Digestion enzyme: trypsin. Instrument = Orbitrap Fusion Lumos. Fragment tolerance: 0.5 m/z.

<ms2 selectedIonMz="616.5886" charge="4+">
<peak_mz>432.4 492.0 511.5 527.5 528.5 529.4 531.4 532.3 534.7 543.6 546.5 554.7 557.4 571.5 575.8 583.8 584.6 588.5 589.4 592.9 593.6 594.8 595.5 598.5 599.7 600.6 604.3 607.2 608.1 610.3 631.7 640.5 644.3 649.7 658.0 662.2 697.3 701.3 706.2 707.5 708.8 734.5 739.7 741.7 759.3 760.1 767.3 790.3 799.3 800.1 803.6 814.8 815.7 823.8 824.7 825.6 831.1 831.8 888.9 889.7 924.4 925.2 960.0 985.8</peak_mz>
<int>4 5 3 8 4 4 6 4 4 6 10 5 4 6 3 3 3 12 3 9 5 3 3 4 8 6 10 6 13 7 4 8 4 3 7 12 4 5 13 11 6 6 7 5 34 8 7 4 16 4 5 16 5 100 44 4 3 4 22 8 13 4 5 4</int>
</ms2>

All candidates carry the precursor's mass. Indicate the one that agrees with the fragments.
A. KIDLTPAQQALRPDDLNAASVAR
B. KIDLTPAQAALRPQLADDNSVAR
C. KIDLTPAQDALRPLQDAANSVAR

C.

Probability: 0.99
Fragment assignments: y(4) 432.4, y(5) 546.5, y(13)++ 706.2, y(15)++ 799.3, b(10)++ 527.5, b(12)++ 662.2, b(16)++ 888.9, b(16)+++ 592.9, b(17)++ 924.4